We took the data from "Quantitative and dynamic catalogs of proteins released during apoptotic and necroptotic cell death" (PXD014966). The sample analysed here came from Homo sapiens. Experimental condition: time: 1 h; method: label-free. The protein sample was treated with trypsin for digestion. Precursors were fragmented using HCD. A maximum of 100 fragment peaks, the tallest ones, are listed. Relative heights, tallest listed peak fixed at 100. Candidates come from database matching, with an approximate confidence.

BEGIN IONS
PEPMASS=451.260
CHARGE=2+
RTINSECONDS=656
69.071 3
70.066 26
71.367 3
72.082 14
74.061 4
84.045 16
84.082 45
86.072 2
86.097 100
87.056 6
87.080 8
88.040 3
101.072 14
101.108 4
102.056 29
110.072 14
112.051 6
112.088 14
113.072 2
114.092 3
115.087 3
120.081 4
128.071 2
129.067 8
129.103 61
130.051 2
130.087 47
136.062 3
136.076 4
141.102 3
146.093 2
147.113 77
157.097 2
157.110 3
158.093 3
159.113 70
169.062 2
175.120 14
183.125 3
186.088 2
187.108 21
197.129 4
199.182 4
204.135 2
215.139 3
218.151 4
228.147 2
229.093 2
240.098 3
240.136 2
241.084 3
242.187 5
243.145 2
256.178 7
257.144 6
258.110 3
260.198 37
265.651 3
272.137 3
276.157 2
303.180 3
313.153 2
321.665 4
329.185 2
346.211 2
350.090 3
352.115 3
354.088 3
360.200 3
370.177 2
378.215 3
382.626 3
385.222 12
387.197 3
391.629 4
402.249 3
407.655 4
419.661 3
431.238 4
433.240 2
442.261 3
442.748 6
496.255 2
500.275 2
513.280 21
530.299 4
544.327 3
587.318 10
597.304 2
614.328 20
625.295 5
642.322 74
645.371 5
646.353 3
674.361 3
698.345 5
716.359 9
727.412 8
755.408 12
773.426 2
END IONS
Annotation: 147.113 = y1+ +K, 260.198 = y2+ +I, 256.178 = b2+ +RV, 385.222 = b3+ +E, 513.280 = b4+ +Q, 257.144 = b4++, 642.322 = b5+ +E, 321.665 = b5++, 755.408 = b6+ +I, 129.103 = y1-H2O+, 130.087 = y1-NH3+, 242.187 = y2-H2O+, 500.275 = y4-NH3+, 496.255 = b4-NH3+, 625.295 = b5-NH3+, 313.153 = b5-NH3++, 614.328 = a5+, 727.412 = a6+, 442.748 = precursor-NH3++, 240.098 = internal EQ-H2O, 258.110 = internal EQ, 72.082 = imm(V), 84.045 = imm(E-H2O), 84.082 = imm(K-NH3), 86.097 = imm(L/I), 101.072 = imm(Q), 101.108 = imm(K), 102.056 = imm(E), 112.088 = imm(R-NH3)
Best candidate: RVEQEIK (0.95)
Mods: none
Molecular formula: C38H68N12O13
Theoretical neutral mass: 900.5029 Da
Share of listed intensity explained: 64%
Bond coverage: 5 of 6
Source protein: E3 ubiquitin-protein ligase TRIM33 (TRIM33, Q9UPN9)
Observed mass: 900.505 Da
Order not shown by the fragments: R1-V2